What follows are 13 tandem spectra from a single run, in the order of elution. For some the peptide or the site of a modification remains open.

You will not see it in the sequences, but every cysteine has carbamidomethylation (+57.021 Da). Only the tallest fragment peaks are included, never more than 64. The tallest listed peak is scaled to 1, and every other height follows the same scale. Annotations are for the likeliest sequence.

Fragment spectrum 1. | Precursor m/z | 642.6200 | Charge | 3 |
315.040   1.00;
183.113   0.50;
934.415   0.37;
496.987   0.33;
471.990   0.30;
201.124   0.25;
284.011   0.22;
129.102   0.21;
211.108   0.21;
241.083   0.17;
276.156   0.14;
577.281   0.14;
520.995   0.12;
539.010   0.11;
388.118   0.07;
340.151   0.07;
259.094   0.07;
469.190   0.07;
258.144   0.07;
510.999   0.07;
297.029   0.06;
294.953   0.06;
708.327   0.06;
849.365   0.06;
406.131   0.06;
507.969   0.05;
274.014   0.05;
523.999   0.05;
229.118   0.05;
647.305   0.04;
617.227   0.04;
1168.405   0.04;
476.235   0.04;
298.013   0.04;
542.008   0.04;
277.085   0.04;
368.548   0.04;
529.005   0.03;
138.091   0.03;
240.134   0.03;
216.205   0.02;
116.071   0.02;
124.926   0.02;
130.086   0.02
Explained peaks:
y2 276.156
y4 476.235
y5 577.281
y6 708.327
y8 934.415
y14^2 849.365
b2 229.118
y1-H2O 129.102
y1-NH3 130.086
y2-H2O 258.144
b2-H2O 211.108
b3-H2O 340.151
b4-H2O 469.190
a2 201.124
internal-EEM[Oxidation]-H2O 388.118
internal-EEM[Oxidation] 406.131
Hits:
- EVEEM[Oxidation]TEKPEMTAEEK | 90%
Calculated mass: 1924.8282 Da; Source protein: Cilia- and flagella-associated protein 36 (CFAP36, Q96G28); Residues the ladder does not order: E1-V2, E3-K8, P9-E10, A13-E14, E15-K16

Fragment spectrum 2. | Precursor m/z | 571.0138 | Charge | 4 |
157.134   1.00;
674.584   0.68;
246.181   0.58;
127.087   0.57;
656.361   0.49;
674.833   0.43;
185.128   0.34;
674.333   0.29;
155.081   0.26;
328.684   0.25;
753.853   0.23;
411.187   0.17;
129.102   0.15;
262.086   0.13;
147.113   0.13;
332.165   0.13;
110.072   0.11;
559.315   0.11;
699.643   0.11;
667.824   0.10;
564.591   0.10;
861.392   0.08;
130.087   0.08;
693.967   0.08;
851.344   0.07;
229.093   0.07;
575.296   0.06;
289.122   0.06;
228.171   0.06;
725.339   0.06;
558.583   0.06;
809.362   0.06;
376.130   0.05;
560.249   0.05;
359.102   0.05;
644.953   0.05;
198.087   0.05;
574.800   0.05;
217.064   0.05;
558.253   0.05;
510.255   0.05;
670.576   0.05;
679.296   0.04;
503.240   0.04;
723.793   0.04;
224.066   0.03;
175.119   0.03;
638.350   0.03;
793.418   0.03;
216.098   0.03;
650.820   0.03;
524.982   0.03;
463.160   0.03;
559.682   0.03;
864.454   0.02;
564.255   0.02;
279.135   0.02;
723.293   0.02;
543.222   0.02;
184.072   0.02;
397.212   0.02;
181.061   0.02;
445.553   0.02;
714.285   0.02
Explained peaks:
y1 147.113
y2 246.181
y5 559.315
y6 656.361
y6^2 328.684
y7 793.418
y7^2 397.212
y8 864.454
y10^2 574.800
y12^2 667.824
y12^3 445.553
y13^2 725.339
y14^2 753.853
y16^2 861.392
y19^3 699.643
y19^4 524.982
b2 185.128
b3 332.165
b5 560.249
b19^3 679.296
y1-H2O 129.102
y1-NH3 130.087
y2-H2O 228.171
y6-H2O 638.350
y15-NH3^2 809.362
b5-NH3 543.222
a2 157.134
internal-SQ-H2O 198.087
internal-SQ 216.098
internal-NN 229.093
internal-M[Oxidation]N 262.086
internal-M[Oxidation]NN 376.130
internal-PPSE 411.187
internal-M[Oxidation]NNS 463.160
internal-PPSEV 510.255
Imm-H 110.072
Hits:
- AIM[Oxidation]NNSQGDGEHFAHPPSEVK | 99%
Calculated mass: 2280.0229 Da; Source protein: Cilia- and flagella-associated protein 36 (CFAP36, Q96G28); Residues the ladder does not order: A1-I2, S6-Q7, G10-E11, H12-F13, P17-E19

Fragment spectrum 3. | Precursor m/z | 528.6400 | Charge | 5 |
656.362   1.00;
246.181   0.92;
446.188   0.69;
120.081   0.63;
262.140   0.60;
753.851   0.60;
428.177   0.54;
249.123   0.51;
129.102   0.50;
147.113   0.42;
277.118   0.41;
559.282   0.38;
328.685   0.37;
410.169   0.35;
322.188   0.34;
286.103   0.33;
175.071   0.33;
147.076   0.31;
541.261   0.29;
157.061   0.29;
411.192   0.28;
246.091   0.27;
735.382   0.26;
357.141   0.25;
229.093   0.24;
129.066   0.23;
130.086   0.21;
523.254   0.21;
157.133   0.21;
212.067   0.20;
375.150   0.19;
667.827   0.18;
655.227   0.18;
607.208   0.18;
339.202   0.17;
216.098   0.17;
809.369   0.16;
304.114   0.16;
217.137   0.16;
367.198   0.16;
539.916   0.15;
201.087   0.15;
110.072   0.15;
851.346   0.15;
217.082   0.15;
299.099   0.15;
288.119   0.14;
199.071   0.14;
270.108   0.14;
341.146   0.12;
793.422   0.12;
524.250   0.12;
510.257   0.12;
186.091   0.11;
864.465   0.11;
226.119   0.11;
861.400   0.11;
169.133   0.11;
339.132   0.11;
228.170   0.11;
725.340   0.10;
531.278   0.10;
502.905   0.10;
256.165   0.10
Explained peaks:
y1 147.113
y2 246.181
y6 656.362
y6^2 328.685
y7 793.422
y8 864.465
y12^2 667.827
y13^2 725.340
y14^2 753.851
y14^3 502.905
y16^2 861.400
b2 175.071
b3 304.114
b4 375.150
b5 446.188
y1-H2O 129.102
y1-NH3 130.086
y2-H2O 228.170
y15-NH3^2 809.369
b2-H2O 157.061
b3-H2O 286.103
b4-H2O 357.141
b5-H2O 428.177
b6-H2O 541.261
a2 147.076
internal-SE-H2O 199.071
internal-EA 201.087
internal-SQ 216.098
internal-SE 217.082
internal-NN 229.093
internal-MN 246.091
internal-AAI 256.165
internal-SEA-H2O 270.108
internal-SEA 288.119
internal-PPSEV 510.257
Imm-H 110.072
Imm-F 120.081
Hits:
- SSEAAIMNNSQGDGEHFAHPPSEVK | 99%
Calculated mass: 2638.1718 Da; Source protein: Cilia- and flagella-associated protein 36 (CFAP36, Q96G28); Residues the ladder does not order: I6-N9, S10-Q11, G14-F17, P20-E23

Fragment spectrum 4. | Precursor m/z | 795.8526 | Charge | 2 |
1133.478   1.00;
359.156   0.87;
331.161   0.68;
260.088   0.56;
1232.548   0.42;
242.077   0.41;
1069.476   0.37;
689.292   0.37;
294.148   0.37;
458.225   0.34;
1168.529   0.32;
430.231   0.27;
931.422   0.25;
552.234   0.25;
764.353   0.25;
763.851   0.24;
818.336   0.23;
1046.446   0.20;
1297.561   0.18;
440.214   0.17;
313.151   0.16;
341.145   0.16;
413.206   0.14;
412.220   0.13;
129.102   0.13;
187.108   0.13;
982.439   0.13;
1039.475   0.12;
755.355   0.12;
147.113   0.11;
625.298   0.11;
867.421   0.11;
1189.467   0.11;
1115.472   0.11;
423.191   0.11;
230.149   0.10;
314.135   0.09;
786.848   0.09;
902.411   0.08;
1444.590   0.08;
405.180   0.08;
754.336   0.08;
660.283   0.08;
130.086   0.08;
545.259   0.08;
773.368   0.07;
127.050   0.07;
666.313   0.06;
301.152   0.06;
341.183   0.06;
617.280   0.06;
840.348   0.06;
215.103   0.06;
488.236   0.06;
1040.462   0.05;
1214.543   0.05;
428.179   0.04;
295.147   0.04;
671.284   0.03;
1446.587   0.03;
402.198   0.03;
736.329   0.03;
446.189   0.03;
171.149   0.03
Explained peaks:
y1 147.113
y2 294.148
y3 423.191
y4 552.234
y5 689.292
y6 818.336
y7 931.422
y8 1046.446
y9 1133.478
y10 1232.548
y11^2 666.313
b3 260.088
b4 359.156
b5 458.225
b6 545.259
b7 660.283
b8 773.368
b9 902.411
b10 1039.475
b12 1297.561
b13 1444.590
y1-H2O 129.102
y1-NH3 130.086
y2-CH4SO 230.149
y3-H2O 405.180
y4-CH4SO 488.236
y5-CH4SO 625.298
y5-H2O 671.284
y6-CH4SO 754.336
y7-CH4SO 867.421
y9-CH4SO 1069.476
y9-H2O 1115.472
y10-H2O 1214.543
b2-H2O 127.050
b3-H2O 242.077
b4-H2O 341.145
b5-H2O 440.214
b8-H2O 755.355
a4 331.161
a5 430.231
precursor-CH4SO^2 763.851
precursor-H2O^2 786.848
internal-VS 187.108
internal-DV 215.103
precursor-CH4SO^2 iso1 764.353
Hits:
- GSDVVSDLEHEEM[Oxidation]K | 99%
Calculated mass: 1589.6879 Da; Source protein: Cilia- and flagella-associated protein 36 (CFAP36, Q96G28); Residues the ladder does not order: G1-D3

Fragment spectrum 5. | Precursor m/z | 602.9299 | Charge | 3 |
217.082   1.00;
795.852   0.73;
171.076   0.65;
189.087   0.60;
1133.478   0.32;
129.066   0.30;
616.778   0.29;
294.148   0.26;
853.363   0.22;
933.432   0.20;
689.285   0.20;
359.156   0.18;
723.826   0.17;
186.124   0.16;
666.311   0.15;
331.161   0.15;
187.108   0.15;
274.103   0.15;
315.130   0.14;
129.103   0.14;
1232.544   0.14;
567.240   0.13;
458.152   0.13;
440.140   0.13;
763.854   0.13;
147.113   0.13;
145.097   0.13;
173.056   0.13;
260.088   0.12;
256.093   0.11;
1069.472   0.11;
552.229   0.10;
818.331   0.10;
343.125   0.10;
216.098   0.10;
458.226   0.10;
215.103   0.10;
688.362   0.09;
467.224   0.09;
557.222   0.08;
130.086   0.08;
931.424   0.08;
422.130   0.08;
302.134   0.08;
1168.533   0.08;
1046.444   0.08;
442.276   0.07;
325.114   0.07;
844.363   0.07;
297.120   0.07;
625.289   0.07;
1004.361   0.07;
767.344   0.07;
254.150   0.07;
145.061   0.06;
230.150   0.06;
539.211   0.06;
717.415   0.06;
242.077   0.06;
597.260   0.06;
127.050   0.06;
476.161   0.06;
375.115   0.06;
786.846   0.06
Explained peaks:
y1 147.113
y2 294.148
y4 552.229
y5 689.285
y6 818.331
y7 931.424
y8 1046.444
y9 1133.478
y9^2 567.240
y10 1232.544
y10^2 616.778
y11^2 666.311
y12^2 723.826
y13^2 767.344
y14^2 795.852
y15^2 853.363
b2 217.082
b3 274.103
b5 476.161
y1-H2O 129.103
y1-NH3 130.086
y2-CH4SO 230.150
y9-CH4SO 1069.472
y14-CH4SO^2 763.854
y14-H2O^2 786.846
y15-H2O^2 844.363
b3-H2O 256.093
b4-H2O 343.125
b5-H2O 458.152
b6-H2O 557.222
a2 189.087
precursor-NH3^3 597.260
internal-GS-H2O 127.050
internal-GS 145.061
internal-DG 173.056
internal-VS 187.108
internal-DV 215.103
internal-DGS-H2O 242.077
internal-DGS 260.088
internal-SDV 302.134
internal-GSDV 359.156
internal-DGSD 375.115
Hits:
- TDGSDVVSDLEHEEM[Oxidation]K | 99%
Calculated mass: 1805.7625 Da; Source protein: Cilia- and flagella-associated protein 36 (CFAP36, Q96G28); Residues the ladder does not order: none

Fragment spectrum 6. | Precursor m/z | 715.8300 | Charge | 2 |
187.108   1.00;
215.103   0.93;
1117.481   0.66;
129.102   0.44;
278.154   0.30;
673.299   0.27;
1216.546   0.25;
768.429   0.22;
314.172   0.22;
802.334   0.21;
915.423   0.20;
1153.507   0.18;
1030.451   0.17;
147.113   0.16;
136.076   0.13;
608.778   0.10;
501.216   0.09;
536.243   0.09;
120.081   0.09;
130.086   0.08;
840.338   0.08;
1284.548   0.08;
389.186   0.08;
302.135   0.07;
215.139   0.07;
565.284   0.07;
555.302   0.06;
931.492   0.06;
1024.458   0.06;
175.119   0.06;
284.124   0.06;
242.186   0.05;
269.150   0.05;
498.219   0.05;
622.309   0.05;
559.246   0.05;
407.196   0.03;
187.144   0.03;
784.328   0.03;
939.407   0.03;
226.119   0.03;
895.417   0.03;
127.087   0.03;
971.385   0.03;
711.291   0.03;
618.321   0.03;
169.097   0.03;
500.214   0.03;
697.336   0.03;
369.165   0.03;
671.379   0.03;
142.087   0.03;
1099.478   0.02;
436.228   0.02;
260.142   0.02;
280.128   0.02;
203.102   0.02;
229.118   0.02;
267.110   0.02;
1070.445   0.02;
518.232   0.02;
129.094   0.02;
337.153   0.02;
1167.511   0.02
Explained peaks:
y1 147.113
y2 278.154
y3 407.196
y4 536.243
y5 673.299
y6 802.334
y7 915.423
y8 1030.451
y9 1117.481
y9^2 559.246
y10 1216.546
y10^2 608.778
b2 215.103
b3 314.172
b8 895.417
b9 1024.458
b10 1153.507
b11 1284.548
y1-H2O 129.102
y1-NH3 130.086
y2-H2O 260.142
y3-H2O 389.186
y4-H2O 518.232
y6-H2O 784.328
y9-H2O 1099.478
b5-H2O 498.219
a2 187.108
internal-DL 229.118
internal-EH 267.110
internal-VSD-H2O 284.124
internal-VSD 302.135
Hits:
- DVVSDLEHEEMK | 99%
Calculated mass: 1429.6395 Da; Source protein: Cilia- and flagella-associated protein 36 (CFAP36, Q96G28); Residues the ladder does not order: D1-V2

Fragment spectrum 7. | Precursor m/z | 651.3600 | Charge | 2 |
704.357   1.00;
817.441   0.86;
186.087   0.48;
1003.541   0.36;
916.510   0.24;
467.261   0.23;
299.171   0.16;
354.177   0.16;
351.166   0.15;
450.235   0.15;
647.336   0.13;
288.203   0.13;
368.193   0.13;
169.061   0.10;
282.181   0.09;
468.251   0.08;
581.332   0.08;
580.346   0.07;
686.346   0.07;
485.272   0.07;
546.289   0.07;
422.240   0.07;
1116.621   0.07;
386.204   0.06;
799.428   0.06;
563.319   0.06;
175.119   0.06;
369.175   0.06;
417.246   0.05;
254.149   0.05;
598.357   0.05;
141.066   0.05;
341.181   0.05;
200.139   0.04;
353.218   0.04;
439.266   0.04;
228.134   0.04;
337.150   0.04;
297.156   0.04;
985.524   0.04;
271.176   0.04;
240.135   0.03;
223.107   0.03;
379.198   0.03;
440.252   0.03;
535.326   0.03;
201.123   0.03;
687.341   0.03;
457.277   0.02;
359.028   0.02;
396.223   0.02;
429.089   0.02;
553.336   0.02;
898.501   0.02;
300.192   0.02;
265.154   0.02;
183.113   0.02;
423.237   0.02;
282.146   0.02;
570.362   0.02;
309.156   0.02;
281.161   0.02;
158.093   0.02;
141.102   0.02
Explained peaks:
y1 175.119
y2 288.203
y3 417.246
y4 546.289
y5 647.336
y6 704.357
y7 817.441
y8 916.510
y9 1003.541
y10 1116.621
b2 186.087
b3 299.171
b4 386.204
b5 485.272
b6 598.357
y6-H2O 686.346
y7-H2O 799.428
y8-H2O 898.501
y9-H2O 985.524
b2-NH3 169.061
b3-H2O 281.161
b3-NH3 282.146
b4-H2O 368.193
b4-NH3 369.175
b5-H2O 467.261
b6-H2O 580.346
b6-NH3 581.332
a2 158.093
a3 271.176
a5 457.277
a6 570.362
internal-LS-H2O 183.113
internal-NL-CO 200.139
internal-LS 201.123
internal-NL 228.134
internal-LSV-H2O 282.181
internal-LSV 300.192
Hits:
- ANLSVLGTEELR | 99%
Calculated mass: 1300.6987 Da; Source protein: Cilia- and flagella-associated protein 36 (CFAP36, Q96G28); Residues the ladder does not order: A1-N2

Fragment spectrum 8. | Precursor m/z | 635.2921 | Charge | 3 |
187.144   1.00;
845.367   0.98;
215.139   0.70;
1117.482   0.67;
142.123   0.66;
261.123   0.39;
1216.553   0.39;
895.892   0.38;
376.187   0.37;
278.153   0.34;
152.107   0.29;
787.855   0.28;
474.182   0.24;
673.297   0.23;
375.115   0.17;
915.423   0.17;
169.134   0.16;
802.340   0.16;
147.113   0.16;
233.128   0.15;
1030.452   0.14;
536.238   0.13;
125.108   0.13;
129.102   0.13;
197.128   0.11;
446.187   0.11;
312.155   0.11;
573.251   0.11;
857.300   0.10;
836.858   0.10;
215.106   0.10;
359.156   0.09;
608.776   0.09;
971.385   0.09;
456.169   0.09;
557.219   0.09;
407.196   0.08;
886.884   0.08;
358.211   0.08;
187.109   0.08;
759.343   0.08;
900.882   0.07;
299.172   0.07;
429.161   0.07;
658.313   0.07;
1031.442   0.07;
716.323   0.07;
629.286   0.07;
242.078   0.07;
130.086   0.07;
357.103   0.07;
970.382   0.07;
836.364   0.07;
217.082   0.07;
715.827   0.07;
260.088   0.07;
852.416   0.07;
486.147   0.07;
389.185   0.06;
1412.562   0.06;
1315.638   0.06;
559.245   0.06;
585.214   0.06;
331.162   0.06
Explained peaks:
y1 147.113
y2 278.153
y3 407.196
y4 536.238
y5 673.297
y6 802.340
y7 915.423
y8 1030.452
y9 1117.482
y9^2 559.245
y10 1216.553
y10^2 608.776
y11^2 658.313
y12^2 715.827
y13^2 759.343
y14^2 787.855
y15^2 845.367
y16^2 895.892
b2 215.139
y1-H2O 129.102
y1-NH3 130.086
y2-NH3 261.123
y3-H2O 389.185
y15-H2O^2 836.364
y15-NH3^2 836.858
y16-H2O^2 886.884
b2-H2O 197.128
b3-H2O 312.155
a2 187.144
precursor-H2O^3 629.286
internal-VS 187.109
internal-TD 217.082
internal-DGS-H2O 242.078
internal-DGS 260.088
internal-GSDV 359.156
internal-DGSD 375.115
y12^2 iso1 716.323
Hits:
- LTDGSDVVSDLEHEEMK | 99%
Calculated mass: 1902.8517 Da; Source protein: Cilia- and flagella-associated protein 36 (CFAP36, Q96G28); Residues the ladder does not order: none

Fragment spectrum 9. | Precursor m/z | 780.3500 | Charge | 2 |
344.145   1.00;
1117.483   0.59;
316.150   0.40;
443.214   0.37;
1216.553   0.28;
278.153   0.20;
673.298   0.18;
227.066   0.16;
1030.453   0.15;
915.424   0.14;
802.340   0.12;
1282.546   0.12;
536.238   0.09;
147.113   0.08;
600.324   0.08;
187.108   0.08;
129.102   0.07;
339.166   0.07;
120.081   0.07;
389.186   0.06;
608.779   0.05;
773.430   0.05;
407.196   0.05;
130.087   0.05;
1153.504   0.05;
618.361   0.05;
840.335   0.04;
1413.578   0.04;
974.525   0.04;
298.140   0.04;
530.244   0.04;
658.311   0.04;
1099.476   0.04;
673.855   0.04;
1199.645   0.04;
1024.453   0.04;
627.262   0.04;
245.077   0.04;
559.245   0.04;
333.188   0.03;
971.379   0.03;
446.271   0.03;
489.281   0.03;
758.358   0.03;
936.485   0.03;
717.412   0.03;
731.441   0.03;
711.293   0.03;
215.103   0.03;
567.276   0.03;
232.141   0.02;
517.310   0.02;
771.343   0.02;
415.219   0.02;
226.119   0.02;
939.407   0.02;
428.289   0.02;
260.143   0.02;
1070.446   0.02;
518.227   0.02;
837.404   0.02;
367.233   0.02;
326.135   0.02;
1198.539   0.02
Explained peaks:
y1 147.113
y2 278.153
y3 407.196
y4 536.238
y5 673.298
y6 802.340
y7 915.424
y8 1030.453
y9 1117.483
y9^2 559.245
y10 1216.553
y10^2 608.779
y11^2 658.311
b2 245.077
b3 344.145
b4 443.214
b5 530.244
b7 758.358
b9 1024.453
b10 1153.504
b11 1282.546
b12 1413.578
y1-H2O 129.102
y1-NH3 130.087
y2-H2O 260.143
y3-H2O 389.186
y4-H2O 518.227
y9-H2O 1099.476
y10-H2O 1198.539
b2-H2O 227.066
b3-H2O 326.135
b6-H2O 627.262
a3 316.150
a4 415.219
precursor-H2O^2 771.343
internal-VS 187.108
internal-DV 215.103
Hits:
- [Acetyl]-SDVVSDLEHEEMK | 99%
Calculated mass: 1558.6821 Da; Source protein: Cilia- and flagella-associated protein 36 (CFAP36, Q96G28); Residues the ladder does not order: S1-D2

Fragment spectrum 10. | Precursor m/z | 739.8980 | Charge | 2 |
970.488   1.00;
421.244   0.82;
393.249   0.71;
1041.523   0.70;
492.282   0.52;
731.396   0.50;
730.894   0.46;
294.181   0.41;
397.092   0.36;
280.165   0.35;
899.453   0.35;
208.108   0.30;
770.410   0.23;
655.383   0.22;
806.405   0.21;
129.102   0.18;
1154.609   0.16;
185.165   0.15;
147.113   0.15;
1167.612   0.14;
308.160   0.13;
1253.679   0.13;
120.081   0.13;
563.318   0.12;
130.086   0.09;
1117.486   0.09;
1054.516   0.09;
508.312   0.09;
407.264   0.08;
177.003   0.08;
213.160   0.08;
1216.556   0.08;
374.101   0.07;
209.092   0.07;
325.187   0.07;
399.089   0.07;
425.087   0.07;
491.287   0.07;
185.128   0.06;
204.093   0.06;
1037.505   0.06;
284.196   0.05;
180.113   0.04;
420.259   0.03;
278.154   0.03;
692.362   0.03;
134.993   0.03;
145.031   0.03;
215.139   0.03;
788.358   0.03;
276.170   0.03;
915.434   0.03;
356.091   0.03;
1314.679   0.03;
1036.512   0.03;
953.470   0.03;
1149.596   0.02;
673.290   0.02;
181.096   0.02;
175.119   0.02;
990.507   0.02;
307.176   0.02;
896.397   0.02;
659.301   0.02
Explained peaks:
y1 147.113
y2 294.181
y3 407.264
y4 508.312
y5 655.383
y6 770.410
y7 899.453
y8 970.488
y9 1041.523
y10 1154.609
y11 1253.679
b3 325.187
y1-H2O 129.102
y1-NH3 130.086
y2-H2O 276.170
y4-NH3 491.287
b2-H2O 208.108
b2-NH3 209.092
b3-H2O 307.176
b3-NH3 308.160
b4-H2O 420.259
b4-NH3 421.244
b5-NH3 492.282
b6-NH3 563.318
b7-NH3 692.362
b8-H2O 806.405
b9-H2O 953.470
b10-H2O 1054.516
b11-H2O 1167.612
b12-H2O 1314.679
precursor-H2O^2 730.894
internal-LA 185.128
internal-VL-CO 185.165
internal-VL 213.160
internal-TI 215.139
internal-VLA 284.196
Imm-F 120.081
precursor-H2O^2 iso1 731.396
Hits:
- QPVLAAEDFTIFK | 99%
Calculated mass: 1477.7817 Da; Source protein: Cilia- and flagella-associated protein 36 (CFAP36, Q96G28); Residues the ladder does not order: Q1-P2

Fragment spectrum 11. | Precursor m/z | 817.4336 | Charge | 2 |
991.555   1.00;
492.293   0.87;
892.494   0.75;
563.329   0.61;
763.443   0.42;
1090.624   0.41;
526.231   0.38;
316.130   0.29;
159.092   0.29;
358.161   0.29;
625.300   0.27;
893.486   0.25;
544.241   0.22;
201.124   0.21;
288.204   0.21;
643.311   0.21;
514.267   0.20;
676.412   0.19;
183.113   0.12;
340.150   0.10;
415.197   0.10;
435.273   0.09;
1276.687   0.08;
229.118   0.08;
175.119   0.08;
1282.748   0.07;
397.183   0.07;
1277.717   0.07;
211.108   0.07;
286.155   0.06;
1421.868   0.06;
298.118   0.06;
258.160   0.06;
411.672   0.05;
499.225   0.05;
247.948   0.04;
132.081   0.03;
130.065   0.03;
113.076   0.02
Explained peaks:
y1 175.119
y2 288.204
y3 435.273
y4 492.293
y5 563.329
y6 676.412
y7 763.443
y8 892.494
y9 991.555
y10 1090.624
y11 1276.687
b2 229.118
b3 358.161
b4 544.241
b5 643.311
b2-H2O 211.108
b3-H2O 340.150
b4-H2O 526.231
b5-H2O 625.300
a2 201.124
internal-WV-CO 258.160
internal-WV 286.155
internal-EW-H2O 298.118
internal-EW 316.130
internal-VEW-H2O 397.183
internal-VEW 415.197
internal-VEWV 514.267
Imm-W 159.092
Hits:
- EVEWVVESIAGFLR | 99%
Calculated mass: 1632.8512 Da; Source protein: Cilia- and flagella-associated protein 36 (CFAP36, Q96G28); Residues the ladder does not order: E1-V2

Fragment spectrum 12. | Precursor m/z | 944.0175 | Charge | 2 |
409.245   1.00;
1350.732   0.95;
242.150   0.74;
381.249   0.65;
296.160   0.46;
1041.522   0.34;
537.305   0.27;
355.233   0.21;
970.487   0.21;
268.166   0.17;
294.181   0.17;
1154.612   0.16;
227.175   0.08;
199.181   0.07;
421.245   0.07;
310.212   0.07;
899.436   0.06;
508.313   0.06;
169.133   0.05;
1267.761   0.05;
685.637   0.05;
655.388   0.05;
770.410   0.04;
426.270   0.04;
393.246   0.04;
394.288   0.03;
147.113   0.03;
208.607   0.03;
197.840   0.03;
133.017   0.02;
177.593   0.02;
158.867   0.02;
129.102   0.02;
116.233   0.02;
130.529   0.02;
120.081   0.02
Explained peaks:
y1 147.113
y2 294.181
y4 508.313
y5 655.388
y6 770.410
y8 970.487
y9 1041.522
y10 1154.612
y12 1350.732
b3 296.160
b4 409.245
b5 537.305
y1-H2O 129.102
a3 268.166
a4 381.249
internal-IL-CO 199.181
internal-IL 227.175
internal-LQ 242.150
internal-PVL 310.212
internal-ILQ 355.233
internal-AILQ 426.270
Imm-F 120.081
Hits:
- [Gln->pyro-Glu]-QAILQPVLAAEDFTIFK | 99%
Calculated mass: 1886.0190 Da; Source protein: Cilia- and flagella-associated protein 36 (CFAP36, Q96G28); Residues the ladder does not order: Q1-I3, P6-V7, A10-E11, T14-I15

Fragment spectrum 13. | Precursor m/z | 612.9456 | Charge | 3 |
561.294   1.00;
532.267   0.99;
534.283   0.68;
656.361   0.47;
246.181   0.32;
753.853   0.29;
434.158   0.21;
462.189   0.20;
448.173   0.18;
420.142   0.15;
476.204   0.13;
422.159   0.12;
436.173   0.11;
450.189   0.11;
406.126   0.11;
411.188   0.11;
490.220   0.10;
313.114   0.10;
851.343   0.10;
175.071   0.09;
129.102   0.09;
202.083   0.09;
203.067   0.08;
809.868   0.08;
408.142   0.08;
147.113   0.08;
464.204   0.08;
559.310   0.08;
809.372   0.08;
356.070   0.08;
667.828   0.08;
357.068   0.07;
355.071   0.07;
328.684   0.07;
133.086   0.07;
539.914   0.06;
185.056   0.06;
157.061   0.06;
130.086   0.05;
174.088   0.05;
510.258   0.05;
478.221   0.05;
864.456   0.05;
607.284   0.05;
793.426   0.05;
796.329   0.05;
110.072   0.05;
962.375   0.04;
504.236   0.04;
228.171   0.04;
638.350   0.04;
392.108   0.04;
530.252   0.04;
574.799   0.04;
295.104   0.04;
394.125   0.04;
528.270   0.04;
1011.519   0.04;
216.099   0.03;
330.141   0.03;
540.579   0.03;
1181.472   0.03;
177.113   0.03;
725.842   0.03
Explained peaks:
y1 147.113
y2 246.181
y5 559.310
y6 656.361
y6^2 328.684
y7 793.426
y8 864.456
y9 1011.519
y10^2 574.799
y12^2 667.828
y14^2 753.853
b2 203.067
b11 1181.472
b15^2 796.329
y1-H2O 129.102
y1-NH3 130.086
y2-H2O 228.171
y6-H2O 638.350
y15-NH3^2 809.372
b2-H2O 185.056
b3-H2O 313.114
a2 175.071
internal-PPSE 411.188
internal-PPSEV 510.258
Imm-H 110.072
y15-NH3^2 iso1 809.868
Hits:
- N[Deamidated]SQGDGEHFAHPPSEVK | 75%
- NSQ[Deamidated]GDGEHFAHPPSEVK | 20%
Positional isomers that this scan does not fully resolve.
Source protein: Cilia- and flagella-associated protein 36 (CFAP36, Q96G28)

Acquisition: Sample from Homo sapiens. Frag. method: HCD.